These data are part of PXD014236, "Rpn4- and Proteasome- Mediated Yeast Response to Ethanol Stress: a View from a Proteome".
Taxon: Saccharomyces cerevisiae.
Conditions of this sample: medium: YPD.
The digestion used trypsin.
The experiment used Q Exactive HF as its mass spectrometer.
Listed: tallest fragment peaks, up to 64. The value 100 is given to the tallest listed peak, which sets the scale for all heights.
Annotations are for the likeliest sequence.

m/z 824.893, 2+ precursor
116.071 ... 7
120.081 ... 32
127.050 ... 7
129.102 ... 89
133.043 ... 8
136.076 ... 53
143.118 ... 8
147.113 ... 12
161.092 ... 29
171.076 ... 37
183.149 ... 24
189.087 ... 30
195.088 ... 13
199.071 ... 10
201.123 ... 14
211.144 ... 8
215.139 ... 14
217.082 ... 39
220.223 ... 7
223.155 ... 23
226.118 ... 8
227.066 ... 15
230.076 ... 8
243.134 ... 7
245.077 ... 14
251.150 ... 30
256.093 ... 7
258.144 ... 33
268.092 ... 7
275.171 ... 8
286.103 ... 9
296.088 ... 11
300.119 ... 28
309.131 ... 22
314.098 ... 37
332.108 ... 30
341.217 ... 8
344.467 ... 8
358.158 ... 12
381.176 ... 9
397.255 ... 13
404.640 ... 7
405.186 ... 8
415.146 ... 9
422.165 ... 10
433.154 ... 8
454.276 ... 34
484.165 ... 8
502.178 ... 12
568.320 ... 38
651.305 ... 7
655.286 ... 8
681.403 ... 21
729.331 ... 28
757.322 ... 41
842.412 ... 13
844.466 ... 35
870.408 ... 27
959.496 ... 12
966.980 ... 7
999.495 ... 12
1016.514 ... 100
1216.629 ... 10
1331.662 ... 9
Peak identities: y1-H2O (129.10) | imm. Y (136.08) | y1 (147.11) | a2 (161.09) | b2-H2O (171.08) | b2 (189.09) | int. GH (195.09) | int. SE-H2O (199.07) | int. SI (201.12) | int. SE (217.08) | int. HI-CO (223.16) | int. ED-H2O (227.07) | int. ED (245.08) | int. HI (251.15) | int. SIG (258.14) | b3-H2O (300.12) | int. NGH (309.13) | int. SED-H2O (314.10) | int. SED (332.11) | y3 (397.26) | b4-H2O (415.15) | b4 (433.15) | y4 (454.28) | b5-H2O (502.18) | y5 (568.32) | y6 (681.40) | y7 (844.47) | y8 (959.50) | y9-NH3 (999.50) | y9 (1016.51) | y11 (1216.63) | y12 (1331.66)
Putative peptide: TSEDSIGDYLNGHIK
Match probability: 0.99
Modifications: none
Cleavages seen: 11 of 14
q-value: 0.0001
Source protein: ADP-ribose 1''-phosphate phosphatase (POA1, P38218)
Measured neutral mass: 1647.771 Da
Order not fixed by the main ion series: T1-S2, S5-I6, H13-I14